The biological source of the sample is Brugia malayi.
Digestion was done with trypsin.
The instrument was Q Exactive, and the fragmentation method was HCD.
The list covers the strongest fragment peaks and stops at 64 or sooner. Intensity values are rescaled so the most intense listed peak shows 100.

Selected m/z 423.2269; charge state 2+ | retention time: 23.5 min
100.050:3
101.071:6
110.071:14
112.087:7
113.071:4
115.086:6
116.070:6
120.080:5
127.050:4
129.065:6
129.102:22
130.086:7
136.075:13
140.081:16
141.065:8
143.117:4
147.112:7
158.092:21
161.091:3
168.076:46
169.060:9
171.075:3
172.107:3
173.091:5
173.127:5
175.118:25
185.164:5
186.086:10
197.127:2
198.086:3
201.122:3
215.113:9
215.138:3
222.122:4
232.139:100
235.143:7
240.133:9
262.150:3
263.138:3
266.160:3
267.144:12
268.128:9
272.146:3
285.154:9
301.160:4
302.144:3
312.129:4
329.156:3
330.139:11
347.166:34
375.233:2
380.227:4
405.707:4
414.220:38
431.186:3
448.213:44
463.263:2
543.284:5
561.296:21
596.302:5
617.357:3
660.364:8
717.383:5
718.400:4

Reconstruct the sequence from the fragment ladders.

The precursor appears at m/z 423.2269 with charge 2+; its neutral mass is 844.439 Da.

y-ion ladder, read starting at the C-terminus, from H2O plus a proton (19.018):
y1 175.118: +156.100 = R
y2 232.139: +57.021 = G
y3 347.166: +115.027 = maybe D
y4 448.213: +101.047 = T
y5 561.296: +113.083 = L/I
y6 660.364: +99.068 = V
y7 717.383: +57.019 = G
Whole peptide (MH+) minus the last y ion: 128.06 = Q

b ions, from the N-terminus, starting at a proton (1.007):
b2 186.086: +185.079 = a gap (could be A + N, or G + Q, in either order)
b3 285.154: +99.068 = V

What the steps support is QGVLT<115.027>GR; they leave the rest open. Any L could be I.

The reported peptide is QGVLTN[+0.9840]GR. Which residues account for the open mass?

Gap 115.027 -> N[+0.9840] (115.027)
Whole peptide: calculated 844.440 Da, measured 844.439.

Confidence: 99%
Fragment assignments: 175.12 -> y1+, 232.14 -> y2+, 347.17 -> y3+, 448.21 -> y4+, 561.30 -> y5+, 660.36 -> y6+, 717.38 -> y7+, 186.09 -> b2+, 285.15 -> b3+, 215.11 -> y2-NH3+, 329.16 -> y3-H2O+, 330.14 -> y3-NH3+, 431.19 -> y4-NH3+, 543.28 -> y5-H2O+, 272.15 -> y5-H2O++, 168.08 -> b2-H2O+, 169.06 -> b2-NH3+, 267.14 -> b3-H2O+, 268.13 -> b3-NH3+, 380.23 -> b4-H2O+, 596.30 -> b6-H2O+, 101.07 -> a1+, 158.09 -> a2+, 414.22 -> precursor-H2O++, 197.13 -> LT-H2O internal, 215.14 -> LT internal, 112.09 -> Imm-R-NH3